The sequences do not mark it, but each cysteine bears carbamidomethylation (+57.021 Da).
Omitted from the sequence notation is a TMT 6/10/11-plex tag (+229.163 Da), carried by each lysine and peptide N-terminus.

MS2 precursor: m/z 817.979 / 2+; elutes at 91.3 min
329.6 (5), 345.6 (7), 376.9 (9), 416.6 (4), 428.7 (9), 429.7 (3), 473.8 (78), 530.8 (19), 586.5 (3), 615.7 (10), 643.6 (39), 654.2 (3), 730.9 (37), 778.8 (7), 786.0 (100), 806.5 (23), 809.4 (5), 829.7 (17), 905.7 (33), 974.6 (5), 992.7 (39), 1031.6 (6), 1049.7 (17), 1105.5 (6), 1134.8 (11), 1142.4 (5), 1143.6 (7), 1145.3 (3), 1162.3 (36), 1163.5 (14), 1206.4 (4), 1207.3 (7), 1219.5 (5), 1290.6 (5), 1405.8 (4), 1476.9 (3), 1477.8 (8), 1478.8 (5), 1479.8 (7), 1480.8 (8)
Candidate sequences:
1. DANLYVSGLPK [secure]
Chemical formula: C69[13C]8H125N15[15N]2O21; Explained intensity: 53%; Bonds covered: 7 of 10; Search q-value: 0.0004; Measured neutral mass: 1633.943 Da; Residues the ladder does not order: N3-Y5, P10-K11
Assigned peaks:
m/z 473.8: y2
m/z 586.5: y3
m/z 643.6: y4
m/z 730.9: y5
m/z 829.7: y6
m/z 345.6: b1
m/z 416.6: b2
m/z 806.5: b5
m/z 905.7: b6
m/z 1049.7: b8
m/z 1031.6: b8-H2O
m/z 615.7: a4
m/z 1134.8: a9
m/z 992.7: y7 or b7
m/z 809.4: precursor-H2O^2

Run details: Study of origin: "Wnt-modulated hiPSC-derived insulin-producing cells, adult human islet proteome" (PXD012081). Organism of origin: Homo sapiens. The sample: run type: fraction series; material: hiPSC-derived pancreatic endocrine cells and adult pancreatic islets (mixed in TMT pool); extract: basic pH reversed-phase peptide fraction. The protease here was trypsin. Recorded with CID fragmentation (instrument: Orbitrap Fusion). Fragments were measured at unit resolution, so match them within 0.5 m/z.